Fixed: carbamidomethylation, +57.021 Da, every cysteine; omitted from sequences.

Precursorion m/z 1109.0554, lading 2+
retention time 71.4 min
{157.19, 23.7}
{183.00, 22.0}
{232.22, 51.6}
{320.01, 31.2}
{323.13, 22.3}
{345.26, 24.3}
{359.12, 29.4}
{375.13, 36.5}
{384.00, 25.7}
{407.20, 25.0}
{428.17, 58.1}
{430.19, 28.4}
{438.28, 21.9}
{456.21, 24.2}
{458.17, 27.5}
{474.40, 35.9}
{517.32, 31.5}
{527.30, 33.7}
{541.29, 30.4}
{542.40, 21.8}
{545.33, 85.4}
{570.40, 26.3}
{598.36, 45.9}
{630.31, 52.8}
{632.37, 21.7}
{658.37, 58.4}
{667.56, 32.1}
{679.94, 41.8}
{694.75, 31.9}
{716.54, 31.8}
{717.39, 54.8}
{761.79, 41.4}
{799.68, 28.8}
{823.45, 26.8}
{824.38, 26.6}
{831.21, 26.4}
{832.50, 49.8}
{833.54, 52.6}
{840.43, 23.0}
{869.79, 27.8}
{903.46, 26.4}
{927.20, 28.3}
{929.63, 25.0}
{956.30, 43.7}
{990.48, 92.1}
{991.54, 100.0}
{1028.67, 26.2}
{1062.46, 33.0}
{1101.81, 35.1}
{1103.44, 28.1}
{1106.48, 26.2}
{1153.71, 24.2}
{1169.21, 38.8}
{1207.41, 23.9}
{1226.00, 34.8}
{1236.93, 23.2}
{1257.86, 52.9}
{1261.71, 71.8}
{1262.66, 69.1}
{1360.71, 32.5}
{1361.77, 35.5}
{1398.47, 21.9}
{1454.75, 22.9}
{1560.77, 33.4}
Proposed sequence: VTASDAIAQVGTISAN[Deamidated]GDAEIGR
Confidence: 95%
Modified residues: deamidation on N16
Error: +1.9 ppm
Explained intensity: 35%
Backbone bonds with an ion: 11 of 22
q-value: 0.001
Order taken from the database: V1-S4, D5-I7, A8-Q9, G11-I13, G17-A19, G22-R23
Ions assigned: 157.19 (y1-H2O) | 232.22 (y2) | 345.26 (y3) | 359.12 (b4) | 456.21 (b5-H2O) | 474.40 (y4) | 517.32 (a6) | 527.30 (b6-H2O) | 545.33 (y5 or b6) | 658.37 (b7) | 717.39 (y7) | 832.50 (y8) | 840.43 (b9-NH3) | 903.46 (y9) | 990.48 (y10) | 1261.71 (y13) | 1262.66 (y13 13C) | 1360.71 (y14)

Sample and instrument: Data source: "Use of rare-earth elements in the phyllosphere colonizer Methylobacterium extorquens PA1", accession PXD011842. The sample was sourced from Methylorubrum extorquens PA1. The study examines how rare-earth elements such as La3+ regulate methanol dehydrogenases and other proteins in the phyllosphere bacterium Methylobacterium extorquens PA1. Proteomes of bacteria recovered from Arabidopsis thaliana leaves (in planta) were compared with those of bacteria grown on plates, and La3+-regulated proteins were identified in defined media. Sample conditions: strain: PA1; material: bacterial cells; setting: in planta (Arabidopsis thaliana phyllosphere). Peptides were generated by digestion with trypsin. MS/MS on Orbitrap Fusion, fragmentation by HCD. Fragment m/z values are accurate only to about 0.5.